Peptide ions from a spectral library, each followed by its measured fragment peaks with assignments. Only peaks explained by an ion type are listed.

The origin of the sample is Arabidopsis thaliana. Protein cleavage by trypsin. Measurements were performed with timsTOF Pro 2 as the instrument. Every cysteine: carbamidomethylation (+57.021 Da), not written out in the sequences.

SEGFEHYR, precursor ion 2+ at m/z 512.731
338.187	1	y2
475.243	7	y3
503.724	3	precursor-H2O^2
586.274	1	y4-H2O
604.284	9	y4
687.273	1	b6
751.354	5	y5
791.351	1	y6-NH3
808.376	37	y6
850.335	1	b7
919.409	4	y7-H2O
937.417	3	y7
1024.453	100	precursor
Conf.: 99%

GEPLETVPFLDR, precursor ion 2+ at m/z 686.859
526.248	9	b5
584.817	4	y10-H2O^2
630.323	3	y5-NH3
647.349	40	y5
708.364	4	b7-H2O
726.369	5	b7
746.423	12	y6
976.514	10	y8
1089.590	7	y9
1186.649	100	y10
1372.719	20	precursor
Conf.: 99%

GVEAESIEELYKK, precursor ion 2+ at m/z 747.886
486.218	8	b5
605.322	5	y10^2
660.838	10	y11-H2O^2
809.440	38	y6
922.521	27	y7
926.418	4	b9-H2O
991.534	4	y8-H2O
1009.554	19	y8
1010.560	24	y8 M+1
1138.604	5	y9
1191.632	4	y10-H2O
1209.631	19	y10
1338.678	22	y11
1494.768	100	precursor
Conf.: 99%